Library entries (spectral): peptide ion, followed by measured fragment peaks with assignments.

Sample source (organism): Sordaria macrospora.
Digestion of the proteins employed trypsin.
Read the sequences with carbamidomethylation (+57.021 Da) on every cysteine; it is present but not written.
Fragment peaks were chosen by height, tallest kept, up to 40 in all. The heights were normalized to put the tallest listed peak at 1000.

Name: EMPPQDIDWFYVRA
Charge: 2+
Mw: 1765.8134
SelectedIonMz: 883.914
mz_array: [129.1023, 130.0863, 136.0756, 159.0916, 175.1185, 185.0921, 198.5965, 201.1238, 226.1180, 233.0948, 246.1551, 258.1461, 261.0904, 323.1704, 341.1434, 438.1984, 508.2869, 559.3470, 648.3176, 655.3536, 658.4122, 666.3051, 697.3368, 705.3471, 705.8463, 718.8552, 749.3494, 753.8716, 754.3729, 841.4308, 956.4598, 1069.5342, 1070.5529, 1184.5598, 1185.5764, 1296.5980, 1313.6296, 1409.6694, 1410.6899, 1507.7413]
intensity_array: [30, 11, 39, 19, 27, 35, 14, 20, 37, 38, 11, 11, 25, 13, 21, 76, 32, 12, 12, 41, 11, 57, 12, 50, 138, 57, 15, 166, 1000, 140, 86, 42, 68, 42, 112, 13, 61, 45, 172, 65]
annotation: [null, null, "Imm-Y", "Imm-W", null, null, null, null, null, "a2", "y2", null, "b2", "PPQ internal", "PQD internal", "PPQD internal", "y4", null, null, "y5", null, "PPQDID internal", null, "y11^2", null, null, null, "y12^2", null, "y6", "y7", "y8", null, "y9", null, null, null, "y11", null, null]
How sure: confident, 99%

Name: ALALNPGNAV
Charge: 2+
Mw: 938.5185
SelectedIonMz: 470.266
mz_array: [70.0656, 72.0812, 86.0968, 87.0555, 118.0864, 143.1175, 155.0813, 157.1332, 185.1283, 186.0871, 189.1230, 196.6092, 228.1332, 237.1225, 244.1654, 256.1651, 269.1237, 299.1703, 312.1661, 325.1866, 340.1607, 341.2553, 369.2486, 370.2081, 383.1642, 394.2105, 438.2666, 439.2274, 440.2125, 454.2034, 457.2387, 466.2640, 483.2914, 550.2599, 554.2537, 567.2850, 571.2791, 621.3000, 638.3245, 751.4048]
intensity_array: [198, 499, 505, 141, 498, 61, 49, 1000, 887, 128, 251, 51, 58, 85, 82, 696, 409, 206, 80, 55, 432, 89, 81, 144, 98, 116, 92, 83, 306, 129, 449, 49, 165, 66, 58, 70, 50, 63, 95, 51]
annotation: ["Imm-P", "Imm-V", "Imm-L/I", "Imm-N", "y1", null, "PG internal", "a2", "b2", "NA internal", "y2", null, "LN internal", null, null, "b3", "NPG internal", "ALN internal", null, "LNP internal", "PGNA internal", "a4", "b4", null, "NPGN internal", null, null, null, "y5-NH3", null, "y5", "b5-NH3", "b5", null, "y6-NH3", null, "y6", null, null, "b8"]
How sure: confident, 99%

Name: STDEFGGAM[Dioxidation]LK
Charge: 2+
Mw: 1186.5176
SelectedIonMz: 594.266
mz_array: [98.0605, 116.0708, 120.0808, 129.1023, 130.0863, 143.0815, 147.1127, 161.0919, 171.0764, 189.0868, 196.7589, 199.0708, 217.0816, 245.0763, 249.1242, 260.1964, 286.1021, 292.0967, 301.8362, 304.1127, 328.1163, 346.1274, 349.1163, 392.1443, 405.1654, 415.1463, 423.2269, 433.1574, 434.2054, 462.2027, 494.2629, 496.1843, 551.2858, 581.2708, 608.3068, 755.3741, 866.4118, 884.4197, 981.4343, 999.4453]
intensity_array: [64, 230, 86, 46, 38, 249, 80, 371, 243, 325, 55, 44, 171, 305, 33, 96, 278, 57, 30, 183, 34, 54, 154, 52, 58, 82, 149, 123, 64, 74, 99, 60, 210, 63, 1000, 836, 108, 221, 30, 533]
annotation: [null, null, "Imm-F", "y1-H2O", "y1-NH3", null, "y1", "a2", "b2-H2O", "b2", null, "TD-H2O internal", "TD internal", "DE internal", null, "y2", "b3-H2O", "GAM[Dioxidation] internal", null, "b3", null, null, "GGAM[Dioxidation] internal", "DEF internal", null, "b4-H2O", "y3", "b4", null, null, "y4", null, "y5", null, "y6", "y7", "y8-H2O", "y8", "y9-H2O", "y9"]
How sure: fairly confident, 90%